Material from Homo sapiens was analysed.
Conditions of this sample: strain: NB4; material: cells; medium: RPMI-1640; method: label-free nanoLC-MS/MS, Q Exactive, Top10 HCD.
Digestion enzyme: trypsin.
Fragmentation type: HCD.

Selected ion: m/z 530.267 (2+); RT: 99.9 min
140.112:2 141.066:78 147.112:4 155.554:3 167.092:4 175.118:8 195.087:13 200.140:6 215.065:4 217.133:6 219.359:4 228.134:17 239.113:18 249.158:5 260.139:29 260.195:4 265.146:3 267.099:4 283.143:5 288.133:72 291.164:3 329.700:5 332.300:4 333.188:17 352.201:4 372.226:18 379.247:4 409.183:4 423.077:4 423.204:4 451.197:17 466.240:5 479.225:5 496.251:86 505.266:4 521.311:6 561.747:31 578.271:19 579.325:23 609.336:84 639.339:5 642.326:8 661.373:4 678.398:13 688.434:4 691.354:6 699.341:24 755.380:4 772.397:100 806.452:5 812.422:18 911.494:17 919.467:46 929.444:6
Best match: [Carbamyl]-PFYLYTGR
Posterior probability: 99%
Modified residues: carbamylation on the N-terminus
Molecular formula: C51H70N12O13
Monoisotopic mass: 1058.5185 Da
Bond coverage: 6 of 7
Protein match: Tryptophan--tRNA ligase, cytoplasmic (WARS1, P23381)
Neutral mass: 1058.519 Da
Explained peaks: 772.397 (y6), 496.251 (y4), 609.336 (y5), 141.066 (b1), 288.133 (b2), 919.467 (y7), 260.139 (a2), 451.197 (b3), 333.188 (y3), 175.118 (y1), 479.225 (y4-NH3), 423.204 (a3)